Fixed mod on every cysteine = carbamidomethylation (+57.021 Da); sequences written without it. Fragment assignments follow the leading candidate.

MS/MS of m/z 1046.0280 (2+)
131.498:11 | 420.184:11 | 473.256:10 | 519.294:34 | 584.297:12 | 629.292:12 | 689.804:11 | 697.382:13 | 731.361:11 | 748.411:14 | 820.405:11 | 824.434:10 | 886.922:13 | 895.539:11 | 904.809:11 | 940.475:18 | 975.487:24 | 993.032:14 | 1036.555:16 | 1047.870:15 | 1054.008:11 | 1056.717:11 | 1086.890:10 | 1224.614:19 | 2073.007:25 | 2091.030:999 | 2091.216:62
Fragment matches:
731.361: y6
629.292: b6-H2O
2091.030: parent
Leading candidate: EDLAAFVEELDKVEAQER
Reliability: possible
Precursor neutral mass: 2090.041 Da

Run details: The sample originates from Mus musculus. Conditions of this sample: material: bone marrow myeloma cells; treatment: immunoprecipitation with anti-YBX1 antibody; extract: YBX1 immunoprecipitate, in-gel trypsin digest. The enzyme used for digestion was trypsin. Precursors were fragmented using CID; instrument: Q Exactive HF.